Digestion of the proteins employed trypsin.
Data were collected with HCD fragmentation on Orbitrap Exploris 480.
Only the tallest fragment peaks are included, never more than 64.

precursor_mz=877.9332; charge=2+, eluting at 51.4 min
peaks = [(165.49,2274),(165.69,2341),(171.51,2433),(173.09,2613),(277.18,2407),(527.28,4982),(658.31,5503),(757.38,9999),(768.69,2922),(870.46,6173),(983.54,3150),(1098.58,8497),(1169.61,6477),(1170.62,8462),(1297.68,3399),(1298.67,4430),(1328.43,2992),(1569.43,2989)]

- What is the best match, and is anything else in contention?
  #1 AEEQQADLIVMGTHGR (confidence 99%)

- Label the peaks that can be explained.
  173.09 → a2
527.28 → y5
658.31 → y6
757.38 → y7
870.46 → y8
983.54 → y9
1098.58 → y10
1169.61 → y11
1170.62 → y11 isotope
1297.68 → y12

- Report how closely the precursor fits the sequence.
  m/z calculated: 877.9281. Resulting error: +5.8 ppm.

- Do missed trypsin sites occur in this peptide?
  Zero.